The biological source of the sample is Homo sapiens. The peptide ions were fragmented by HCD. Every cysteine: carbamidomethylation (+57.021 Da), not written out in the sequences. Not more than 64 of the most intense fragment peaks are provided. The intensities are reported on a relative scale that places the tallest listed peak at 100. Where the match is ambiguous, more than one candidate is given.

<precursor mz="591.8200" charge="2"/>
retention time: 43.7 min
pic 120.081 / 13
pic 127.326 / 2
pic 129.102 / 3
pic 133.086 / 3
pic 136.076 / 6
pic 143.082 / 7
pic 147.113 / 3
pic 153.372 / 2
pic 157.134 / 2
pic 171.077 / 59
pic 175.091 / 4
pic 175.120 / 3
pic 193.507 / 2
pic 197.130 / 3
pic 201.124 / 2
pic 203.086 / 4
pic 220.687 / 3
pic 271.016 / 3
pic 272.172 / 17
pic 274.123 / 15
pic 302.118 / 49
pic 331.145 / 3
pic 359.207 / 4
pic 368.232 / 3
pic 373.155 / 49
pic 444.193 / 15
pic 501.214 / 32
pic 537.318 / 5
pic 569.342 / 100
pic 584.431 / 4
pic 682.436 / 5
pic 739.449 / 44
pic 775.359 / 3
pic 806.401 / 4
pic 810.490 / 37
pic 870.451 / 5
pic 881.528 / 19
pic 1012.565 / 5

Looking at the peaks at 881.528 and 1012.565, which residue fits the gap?
Observed difference: 131.037. Matching residue: methionine (M). Residue mass: 131.040.

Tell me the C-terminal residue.
R = arginine.

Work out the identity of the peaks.
y5+ 569.34 | b1+ 171.08 | b3+ 373.16 | b2+ 302.12 | y7+ 739.45 | y8+ 810.49 | b5+ 501.21 | y9+ 881.53 | y2+ 272.17 | a2+ 274.12 | b4+ 444.19 | a1+ 143.08 | y10+ 1012.57 | y3+ 359.21 | int(MA-CO) 175.09 | int(MA) 203.09 | y1+ 175.12 | int(MAAG) 331.15 | int(LS) 201.12

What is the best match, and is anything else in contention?
(+42.01)-QMAAGLPLSPR - 0.99

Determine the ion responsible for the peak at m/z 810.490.
The ion y8+ gives the peak at m/z 810.490; it corresponds to the last 8 residues (AGLPLSPR), charge 1+.

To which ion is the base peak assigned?
The signal at m/z 569.342 is annotated y5+: the last 5 residues (PLSPR), charge 1+.